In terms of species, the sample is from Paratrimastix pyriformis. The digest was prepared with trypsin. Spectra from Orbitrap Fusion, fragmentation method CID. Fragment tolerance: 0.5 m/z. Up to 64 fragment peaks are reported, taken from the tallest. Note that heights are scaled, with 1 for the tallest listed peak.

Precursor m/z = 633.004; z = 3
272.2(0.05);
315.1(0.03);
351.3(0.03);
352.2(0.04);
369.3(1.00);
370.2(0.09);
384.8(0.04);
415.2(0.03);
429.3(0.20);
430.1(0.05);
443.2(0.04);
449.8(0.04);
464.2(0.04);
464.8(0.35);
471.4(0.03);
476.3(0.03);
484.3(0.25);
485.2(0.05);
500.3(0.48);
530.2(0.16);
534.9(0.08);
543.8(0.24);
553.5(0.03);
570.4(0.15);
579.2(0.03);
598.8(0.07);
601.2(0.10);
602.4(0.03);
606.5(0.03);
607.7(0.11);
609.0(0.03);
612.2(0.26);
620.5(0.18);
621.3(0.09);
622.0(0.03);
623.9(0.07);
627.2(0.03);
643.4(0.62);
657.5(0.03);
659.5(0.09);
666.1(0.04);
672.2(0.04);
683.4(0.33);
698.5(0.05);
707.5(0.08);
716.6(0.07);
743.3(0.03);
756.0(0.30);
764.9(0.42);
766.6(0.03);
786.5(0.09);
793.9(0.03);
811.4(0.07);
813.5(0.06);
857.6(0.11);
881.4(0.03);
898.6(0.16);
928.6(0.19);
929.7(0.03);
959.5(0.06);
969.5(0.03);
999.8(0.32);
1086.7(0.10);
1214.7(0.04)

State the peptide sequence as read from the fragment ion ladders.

The 3+ precursor at m/z 633.004 corresponds to a neutral mass of 1895.990 Da.

The y ladder begins at 19.018 (water plus a proton) and is read from the C-terminus:
y2 272.2: +253.2 = tentatively P + R, order unknown
y3 369.3: +97.1 = P
y4 484.3: +115.0 = D
y6 683.4: +199.1 = tentatively A + Q, order unknown
y7 811.4: +128.0 = Q
y8 898.6: +87.2 = S
y9 969.5: +70.9 = A
Whole peptide (MH+) minus the last y ion: 927.5 = a gap (residues unknown)

The b-ion series, read from the N-terminus, with a start of 1.007 (one proton):
b2 471.4: +470.4 = tentatively L/I + Q, after taking off the terminal +229.16, order unknown
b3 570.4: +99.0 = V
b4 657.5: +87.1 = S
b5 786.5: +129.0 = E
b6 857.6: +71.1 = A
b7 928.6: +71.0 = A
b8 999.8: +71.2 = A
b9 1086.7: +86.9 = S
b10 1214.7: +128.0 = Q

Reading, N- to C-terminus: [470.4]VSEAAASQ[199.1]DP[253.2] (unresolved stretches are given as masses).

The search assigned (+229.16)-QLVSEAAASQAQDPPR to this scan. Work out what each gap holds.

The gap of 470.4 is (+229.16)-QL, calculated 470.306.
The gap of 199.1 is AQ, calculated 199.096.
The gap of 253.2 is PR, calculated 253.154.
Its calculated mass is 1895.990 Da, and the precursor gives 1895.990.

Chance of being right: 0.99
Explained peaks: 272.2 [y2]; 369.3 [y3]; 484.3 [y4]; 683.4 [y6]; 811.4 [y7]; 898.6 [y8]; 449.8 [y8++]; 969.5 [y9]; 471.4 [b2]; 570.4 [b3]; 657.5 [b4]; 786.5 [b5]; 857.6 [b6]; 429.3 [b6++]; 928.6 [b7]; 464.8 [b7++]; 999.8 [b8]; 500.3 [b8++]; 1086.7 [b9]; 543.8 [b9++]; 1214.7 [b10]; 607.7 [b10++]; 643.4 [b11++]; 707.5 [b12++]; 764.9 [b13++]; 813.5 [b14++]; 351.3 [y3-H2O]; 352.2 [y3-NH3]; 881.4 [y8-NH3]; 534.9 [b9-H2O++]; 698.5 [b12-H2O++]; 756.0 [b13-H2O++]; 370.2 [y3 13C]; 929.7 [b7 13C]